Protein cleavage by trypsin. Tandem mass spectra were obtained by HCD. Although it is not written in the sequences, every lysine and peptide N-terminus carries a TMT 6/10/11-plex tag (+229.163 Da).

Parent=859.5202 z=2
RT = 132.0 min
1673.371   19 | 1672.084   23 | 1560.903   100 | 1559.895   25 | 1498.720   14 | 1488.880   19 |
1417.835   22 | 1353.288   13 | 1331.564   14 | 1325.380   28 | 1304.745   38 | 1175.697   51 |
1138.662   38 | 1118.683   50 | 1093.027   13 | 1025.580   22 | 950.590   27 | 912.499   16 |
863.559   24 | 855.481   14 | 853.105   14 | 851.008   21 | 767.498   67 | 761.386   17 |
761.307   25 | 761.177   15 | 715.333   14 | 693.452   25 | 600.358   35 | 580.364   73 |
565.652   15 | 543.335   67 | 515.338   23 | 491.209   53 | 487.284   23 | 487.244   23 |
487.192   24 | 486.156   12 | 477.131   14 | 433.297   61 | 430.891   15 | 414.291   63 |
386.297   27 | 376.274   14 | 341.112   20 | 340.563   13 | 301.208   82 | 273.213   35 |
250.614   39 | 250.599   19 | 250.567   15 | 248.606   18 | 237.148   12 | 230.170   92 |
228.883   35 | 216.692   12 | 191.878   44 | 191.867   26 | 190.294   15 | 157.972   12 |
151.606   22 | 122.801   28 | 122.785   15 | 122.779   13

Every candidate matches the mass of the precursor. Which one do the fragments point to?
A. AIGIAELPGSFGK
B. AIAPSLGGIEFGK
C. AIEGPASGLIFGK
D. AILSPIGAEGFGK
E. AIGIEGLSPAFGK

It's C: AIEGPASGLIFGK. Ion matches (b and y): 8 for A, 8 for B, 18 for C, 8 for D and 8 for E.

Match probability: 99%
Ion assignments: 230.17 is cleaved tag, 301.21 is b1, 580.36 is y3, 543.34 is b3, 414.29 is b2, 433.30 is y2, 1175.70 is y10, 1118.68 is y9, 1138.66 is b10, 1304.75 is y11, 600.36 is b4, 273.21 is a1, 950.59 is y7, 386.30 is a2, 693.45 is y4, 863.56 is y6, 515.34 is a3, 1417.84 is y12, 1025.58 is b9, 851.01 is prec-NH3^2, 912.50 is b8, 376.27 is y1, 855.48 is b7